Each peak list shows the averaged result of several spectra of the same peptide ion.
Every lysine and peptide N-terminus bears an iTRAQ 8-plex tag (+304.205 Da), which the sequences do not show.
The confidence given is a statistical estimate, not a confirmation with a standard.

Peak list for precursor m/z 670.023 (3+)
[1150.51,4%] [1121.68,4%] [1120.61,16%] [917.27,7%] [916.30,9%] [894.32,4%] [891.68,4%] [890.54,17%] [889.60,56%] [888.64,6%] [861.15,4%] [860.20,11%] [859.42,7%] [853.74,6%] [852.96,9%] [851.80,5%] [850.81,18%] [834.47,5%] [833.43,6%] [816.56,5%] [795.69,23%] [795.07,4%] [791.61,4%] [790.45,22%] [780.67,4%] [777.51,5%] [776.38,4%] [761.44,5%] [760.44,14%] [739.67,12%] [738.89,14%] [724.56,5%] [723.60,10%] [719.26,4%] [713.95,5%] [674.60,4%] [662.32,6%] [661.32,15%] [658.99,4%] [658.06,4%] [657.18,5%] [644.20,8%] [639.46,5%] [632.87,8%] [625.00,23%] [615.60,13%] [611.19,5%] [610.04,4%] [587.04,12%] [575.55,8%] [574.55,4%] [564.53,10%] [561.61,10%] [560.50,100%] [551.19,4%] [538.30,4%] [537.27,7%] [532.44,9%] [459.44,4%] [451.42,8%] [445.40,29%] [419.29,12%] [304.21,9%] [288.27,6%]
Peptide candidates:
1) ELDQVPYVVELDER [99%]
Formula: C82[13C]7H142N21[15N]O30; Matched intensity: 56%; Protein: Glutaredoxin-C4 (GRXC4, Q8LFQ6); Residues whose order the peaks leave open: E1-Q4, P6-Y7, E13-R14
Interpreted peaks: 304.21 -> y2 +ER, 419.29 -> y3 +D, 532.44 -> y4 +L, 661.32 -> y5 +E, 760.44 -> y6 +V, 859.42 -> y7 +V, 560.50 -> y9²⁺ +PY, 610.04 -> y10²⁺ +V, 790.45 -> b4, 889.60 -> b5 +V, 445.40 -> b5²⁺, 575.55 -> b7²⁺ +PY, 625.00 -> b8²⁺ +V, 738.89 -> b10²⁺ +VE, 795.69 -> b11²⁺ +L, 852.96 -> b12²⁺ +D, 761.44 -> y6 13C, 791.61 -> b4 13C, 890.54 -> b5 13C

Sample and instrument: The origin of the sample is Arabidopsis thaliana. Precursors were fragmented using CID. Fragment m/z values are accurate only to about 0.5.